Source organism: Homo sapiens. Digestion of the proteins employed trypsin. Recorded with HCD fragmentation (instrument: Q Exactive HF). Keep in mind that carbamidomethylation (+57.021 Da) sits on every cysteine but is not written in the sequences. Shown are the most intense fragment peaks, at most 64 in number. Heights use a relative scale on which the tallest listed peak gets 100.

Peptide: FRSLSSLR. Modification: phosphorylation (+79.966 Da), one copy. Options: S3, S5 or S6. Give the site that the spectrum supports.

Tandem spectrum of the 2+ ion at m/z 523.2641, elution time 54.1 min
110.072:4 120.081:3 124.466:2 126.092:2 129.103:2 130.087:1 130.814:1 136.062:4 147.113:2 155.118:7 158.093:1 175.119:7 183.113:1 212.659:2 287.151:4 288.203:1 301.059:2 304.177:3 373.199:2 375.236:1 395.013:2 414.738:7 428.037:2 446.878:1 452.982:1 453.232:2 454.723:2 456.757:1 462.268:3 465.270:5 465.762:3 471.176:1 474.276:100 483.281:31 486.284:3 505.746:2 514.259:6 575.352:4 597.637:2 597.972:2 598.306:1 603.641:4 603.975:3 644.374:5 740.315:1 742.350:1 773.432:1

Position of the modification: S3. Written out: FRS[+79.9663]LSSLR. ion(s): y4 at 462.268, b3 at 471.176 and y5 at 575.352 | fits: S3 | does not fit: S5. There is a fit between y3 at 375.236, y4 at 462.268 and y5 at 575.352 and S3, and none between y3 at 375.236, y4 at 462.268 and y5 at 575.352 and S6.

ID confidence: firm, 99%
Fragment ions:
474.276 p-H3PO4++
175.119 y1
514.259 p-H2O++
644.374 y6-H3PO4
575.352 y5
287.151 b2-NH3
462.268 y4
486.284 b4-H3PO4
120.081 imm(F)
304.177 b2
373.199 b3-H3PO4
375.236 y3
288.203 y2
742.350 y6
471.176 b3
773.432 b7-H3PO4
158.093 y1-NH3
740.315 b6-H2O